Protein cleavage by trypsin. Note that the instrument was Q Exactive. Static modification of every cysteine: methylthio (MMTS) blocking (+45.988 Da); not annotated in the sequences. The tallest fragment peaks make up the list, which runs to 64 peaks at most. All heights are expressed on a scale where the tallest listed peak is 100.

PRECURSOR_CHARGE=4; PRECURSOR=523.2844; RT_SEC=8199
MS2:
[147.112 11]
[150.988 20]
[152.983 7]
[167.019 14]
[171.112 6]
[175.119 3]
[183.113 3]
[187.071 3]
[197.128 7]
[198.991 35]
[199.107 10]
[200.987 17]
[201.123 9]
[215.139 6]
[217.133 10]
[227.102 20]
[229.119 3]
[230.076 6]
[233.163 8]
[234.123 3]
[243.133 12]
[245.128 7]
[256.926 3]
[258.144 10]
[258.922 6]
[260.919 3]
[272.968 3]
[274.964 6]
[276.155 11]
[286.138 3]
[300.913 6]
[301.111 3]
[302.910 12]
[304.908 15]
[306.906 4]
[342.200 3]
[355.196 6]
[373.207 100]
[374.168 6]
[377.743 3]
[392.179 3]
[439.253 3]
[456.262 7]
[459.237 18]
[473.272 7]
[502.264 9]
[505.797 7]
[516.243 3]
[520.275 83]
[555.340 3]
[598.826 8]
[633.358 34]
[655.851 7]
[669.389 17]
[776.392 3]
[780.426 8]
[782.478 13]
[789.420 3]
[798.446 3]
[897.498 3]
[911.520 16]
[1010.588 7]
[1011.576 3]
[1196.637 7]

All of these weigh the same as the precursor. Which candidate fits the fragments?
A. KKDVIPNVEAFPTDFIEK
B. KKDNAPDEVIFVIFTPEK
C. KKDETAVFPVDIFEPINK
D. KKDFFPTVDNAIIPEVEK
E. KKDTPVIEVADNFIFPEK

E; KKDTPVIEVADNFIFPEK.

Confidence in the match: 0.99
Fragment assignments:
  373.207 y3
  520.275 y4
  633.358 y5
  227.102 int(PE)
  459.237 y16^4+
  669.389 b6
  911.520 b8
  782.478 b7
  243.133 int(IE)
  147.112 y1
  276.155 y2
  199.107 int(TP)
  258.144 y2-18
  217.133 int(FP-28)
  201.123 int(EV-28)
  502.264 y4-18
  598.826 b11^2+
  780.426 y6
  655.851 b12^2+
  456.262 b8^2+
  197.128 int(PV)
  1196.637 b11
  473.272 b4
  1010.588 b9
  505.797 b9^2+
  245.128 int(FP)
  215.139 int(IE-28)
  230.076 int(DN)
  171.112 int(VA)
  355.196 b3-17
  374.168 int(FPE)
  229.119 int(EV)
  301.111 int(ADN)
  439.253 int(PVIE)
  187.071 int(AD)
  342.200 int(VIE)
  286.138 int(VAD)